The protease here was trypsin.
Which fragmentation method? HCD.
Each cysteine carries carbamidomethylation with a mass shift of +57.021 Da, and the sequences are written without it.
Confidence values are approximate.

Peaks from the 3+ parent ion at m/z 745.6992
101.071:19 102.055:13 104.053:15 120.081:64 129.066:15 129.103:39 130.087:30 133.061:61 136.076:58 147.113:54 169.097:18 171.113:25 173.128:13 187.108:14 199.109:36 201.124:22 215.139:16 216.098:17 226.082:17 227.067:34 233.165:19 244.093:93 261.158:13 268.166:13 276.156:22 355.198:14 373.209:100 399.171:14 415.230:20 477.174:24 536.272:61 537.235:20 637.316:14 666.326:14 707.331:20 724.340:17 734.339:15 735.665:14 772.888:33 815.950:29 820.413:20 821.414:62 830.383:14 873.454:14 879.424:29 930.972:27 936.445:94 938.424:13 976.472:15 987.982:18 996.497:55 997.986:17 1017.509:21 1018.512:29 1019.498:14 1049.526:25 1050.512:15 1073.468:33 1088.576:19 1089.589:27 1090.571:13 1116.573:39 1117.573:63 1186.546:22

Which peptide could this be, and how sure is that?
DQMDDLRAQILGGANTPYEK - 0.95

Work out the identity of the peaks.
147.113 [y1+] | 276.156 [y2+] | 536.272 [y4+] | 637.316 [y5+] | 879.424 [y8+] | 936.445 [y9+] | 1049.526 [y10+] | 815.950 [y15++] | 873.454 [y16++] | 930.972 [y17++] | 996.497 [y18++] | 244.093 [b2+] | 1073.468 [b9+] | 537.235 [b9++] | 1186.546 [b10+] | 707.331 [b13++] | 129.103 [y1-H2O+] | 130.087 [y1-NH3+] | 734.339 [y6-NH3+] | 987.982 [y18-NH3++] | 226.082 [b2-H2O+] | 227.067 [b2-NH3+] | 216.098 [a2+] | 129.066 [int(GA)] | 171.113 [int(LG)] | 199.109 [int(TP)] | 101.071 [imm Q] | 102.055 [imm E] | 104.053 [imm M] | 136.076 [imm Y]

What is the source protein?
Ubiquitin-conjugating enzyme E2 T (UBE2T, Q9NPD8), residues 29 to 48.